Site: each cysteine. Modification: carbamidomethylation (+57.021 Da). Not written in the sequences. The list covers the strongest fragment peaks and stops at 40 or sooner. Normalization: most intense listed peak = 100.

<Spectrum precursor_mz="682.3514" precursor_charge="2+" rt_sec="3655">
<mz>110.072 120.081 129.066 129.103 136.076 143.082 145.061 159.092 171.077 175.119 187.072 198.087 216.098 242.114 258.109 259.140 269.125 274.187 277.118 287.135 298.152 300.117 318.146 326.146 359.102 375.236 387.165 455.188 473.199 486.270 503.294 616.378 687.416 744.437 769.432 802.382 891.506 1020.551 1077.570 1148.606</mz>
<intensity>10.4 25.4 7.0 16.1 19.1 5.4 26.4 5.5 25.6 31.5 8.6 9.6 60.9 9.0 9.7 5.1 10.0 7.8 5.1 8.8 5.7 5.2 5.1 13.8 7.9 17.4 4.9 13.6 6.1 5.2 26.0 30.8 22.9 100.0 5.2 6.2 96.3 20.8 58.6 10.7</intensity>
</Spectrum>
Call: SGAAGEFGALQTVR
ID confidence: very strong, 99%
Molecular formula: C58H94N18O20
Calculated monoisotopic mass: 1362.6892 Da
Matched intensity: 84%
Backbone bonds with an ion: 12 of 13
Source protein: Arylsulfatase G (ARSG, Q96EG1)
Location: 411-424
Species: Homo sapiens
Residues whose order the peaks leave open: S1-G2
Peak labels: 120.081 imm F; 129.066 internal GA; 143.082 internal AA; 145.061 b2; 175.119 y1; 187.072 internal GE; 198.087 b3-H2O; 216.098 b3; 258.109 internal AGE; 259.140 a4; 269.125 b4-H2O; 274.187 y2; 277.118 internal EF; 287.135 b4; 326.146 b5-H2O; 375.236 y3; 455.188 b6-H2O; 473.199 b6; 486.270 y4-NH3; 503.294 y4; 616.378 y5; 687.416 y6; 744.437 y7; 891.506 y8; 1020.551 y9; 1077.570 y10; 1148.606 y11

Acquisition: The sample under study is from Homo sapiens. Spectra were acquired by HCD fragmentation.